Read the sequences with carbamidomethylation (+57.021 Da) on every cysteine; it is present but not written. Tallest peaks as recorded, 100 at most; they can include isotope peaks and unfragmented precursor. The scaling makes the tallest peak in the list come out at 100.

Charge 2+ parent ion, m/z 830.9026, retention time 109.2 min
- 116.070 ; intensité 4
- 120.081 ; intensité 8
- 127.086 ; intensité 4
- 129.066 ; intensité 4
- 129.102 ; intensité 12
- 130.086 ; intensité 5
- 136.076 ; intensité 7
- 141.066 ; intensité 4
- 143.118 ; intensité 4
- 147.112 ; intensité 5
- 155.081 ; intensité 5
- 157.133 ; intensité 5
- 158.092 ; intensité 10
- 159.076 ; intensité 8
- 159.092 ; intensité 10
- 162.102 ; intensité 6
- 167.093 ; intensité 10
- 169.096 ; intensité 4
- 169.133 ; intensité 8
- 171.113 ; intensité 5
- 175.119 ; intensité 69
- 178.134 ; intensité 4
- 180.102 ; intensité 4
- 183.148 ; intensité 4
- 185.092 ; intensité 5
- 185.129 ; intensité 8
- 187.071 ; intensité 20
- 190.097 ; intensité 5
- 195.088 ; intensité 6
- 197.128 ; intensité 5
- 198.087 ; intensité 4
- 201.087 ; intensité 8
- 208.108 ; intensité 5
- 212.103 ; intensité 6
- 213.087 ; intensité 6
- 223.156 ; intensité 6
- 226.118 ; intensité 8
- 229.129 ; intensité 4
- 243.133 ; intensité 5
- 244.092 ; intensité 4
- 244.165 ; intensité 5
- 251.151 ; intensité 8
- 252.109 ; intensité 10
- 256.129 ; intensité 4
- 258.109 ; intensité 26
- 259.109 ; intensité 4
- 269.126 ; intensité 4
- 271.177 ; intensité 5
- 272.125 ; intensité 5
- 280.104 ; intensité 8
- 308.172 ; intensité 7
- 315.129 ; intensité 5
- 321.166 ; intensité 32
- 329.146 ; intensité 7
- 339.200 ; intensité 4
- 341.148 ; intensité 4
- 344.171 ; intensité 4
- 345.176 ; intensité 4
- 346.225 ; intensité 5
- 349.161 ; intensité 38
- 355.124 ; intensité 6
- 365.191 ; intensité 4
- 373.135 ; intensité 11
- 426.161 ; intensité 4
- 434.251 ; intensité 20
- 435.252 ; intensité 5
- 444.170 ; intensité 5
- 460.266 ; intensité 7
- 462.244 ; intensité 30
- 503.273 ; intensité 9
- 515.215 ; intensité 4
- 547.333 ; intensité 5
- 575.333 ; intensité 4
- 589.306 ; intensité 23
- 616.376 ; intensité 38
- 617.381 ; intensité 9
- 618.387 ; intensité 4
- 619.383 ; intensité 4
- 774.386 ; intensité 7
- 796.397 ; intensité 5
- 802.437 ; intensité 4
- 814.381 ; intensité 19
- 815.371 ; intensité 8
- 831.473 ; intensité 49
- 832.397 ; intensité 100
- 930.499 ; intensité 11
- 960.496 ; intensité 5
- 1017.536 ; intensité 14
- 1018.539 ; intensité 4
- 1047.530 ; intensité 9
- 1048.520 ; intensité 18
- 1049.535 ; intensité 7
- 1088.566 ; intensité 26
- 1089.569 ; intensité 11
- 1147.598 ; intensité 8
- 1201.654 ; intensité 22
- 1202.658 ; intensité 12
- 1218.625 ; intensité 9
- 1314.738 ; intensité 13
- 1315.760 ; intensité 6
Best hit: ADAGEAVSSVAAEAAWR
Est. probability: 0.99
PTMs: none | Formula: C70H109N21O26 | Theoretical neutral mass: 1659.7853 Da | Mass error: +3.2 ppm | Explained intensity: 22% | Backbone bonds with an ion: 10 of 16 | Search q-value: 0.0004 | Residues whose order the peaks leave open: A1-D2, S9-V10, A11-E13, A14-W16
Annotated peaks: y(1) (175.119) | y(4) (503.273) | y(7) (774.386) | y(9) (960.496) | y(10) (1047.530) | b(2) (187.071) | b(3) (258.109) | b(4) (315.129) | b(5) (444.170) | b(6) (515.215) | y(1)-NH3 (158.092) | y(2)-NH3 (344.171) | b(5)-H2O (426.161) | a(2) (159.076) | internal-DAG (244.092) | internal-AAE (272.125) | internal-AGEA (329.146) | internal-AVSS (345.176) | internal-DAGE (373.135) | Imm-W (159.092) | b(3) iso1 (259.109)

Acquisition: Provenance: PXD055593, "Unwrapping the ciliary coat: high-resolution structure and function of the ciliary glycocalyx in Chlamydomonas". Species of origin: Chlamydomonas reinhardtii. Recorded for this sample: strain: M32; genotype: wild type; material: isolated cilia. The peptides come from proteins digested with trypsin. The measurements used Q Exactive HF as the mass spectrometer and HCD for fragmentation.